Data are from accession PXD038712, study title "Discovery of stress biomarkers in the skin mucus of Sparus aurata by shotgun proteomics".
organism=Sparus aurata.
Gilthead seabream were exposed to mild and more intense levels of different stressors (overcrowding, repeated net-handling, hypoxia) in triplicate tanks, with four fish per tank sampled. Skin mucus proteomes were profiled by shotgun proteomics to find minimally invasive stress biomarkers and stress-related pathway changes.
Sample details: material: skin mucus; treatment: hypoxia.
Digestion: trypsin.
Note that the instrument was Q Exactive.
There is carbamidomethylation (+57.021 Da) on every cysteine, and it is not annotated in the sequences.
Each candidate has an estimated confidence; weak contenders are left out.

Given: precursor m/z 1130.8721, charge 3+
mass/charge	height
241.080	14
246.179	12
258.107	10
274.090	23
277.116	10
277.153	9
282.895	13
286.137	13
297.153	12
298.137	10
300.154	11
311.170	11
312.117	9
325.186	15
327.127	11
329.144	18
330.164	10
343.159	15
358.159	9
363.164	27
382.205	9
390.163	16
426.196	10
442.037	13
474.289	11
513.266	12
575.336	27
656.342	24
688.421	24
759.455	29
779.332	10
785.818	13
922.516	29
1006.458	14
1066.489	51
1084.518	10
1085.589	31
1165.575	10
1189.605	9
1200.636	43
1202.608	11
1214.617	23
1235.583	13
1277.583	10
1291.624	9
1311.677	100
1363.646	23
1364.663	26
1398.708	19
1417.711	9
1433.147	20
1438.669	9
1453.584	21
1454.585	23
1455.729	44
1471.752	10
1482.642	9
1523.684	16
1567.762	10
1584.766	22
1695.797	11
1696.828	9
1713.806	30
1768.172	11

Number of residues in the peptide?
30 residues long.

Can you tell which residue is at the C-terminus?
Lysine, K.

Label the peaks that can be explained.
1311.68 y11; 1455.73 y13; 1085.59 y9; 1713.81 y15; 922.52 y8; 759.46 y7; 363.16 b3; 575.34 y5; 656.34 y11++; 688.42 y6; 1214.62 y10; 1584.77 y14; 1398.71 y12; 390.16 int. PEY; 343.16 int. NLD; 1006.46 b9; 286.14 int. DGI; 246.18 y2; 1695.80 y15-H2O; 474.29 y4; 330.16 int. LTD; 779.33 b7; 258.11 int. EQ; 358.16 int. DIE

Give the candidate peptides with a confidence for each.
{"SQFMDGINLDIEQSVEEGSPEYYALTDLVK": "99%"}

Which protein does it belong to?
Di-N-acetylchitobiase (CTBS, A0A671YW26), residues 111 to 140.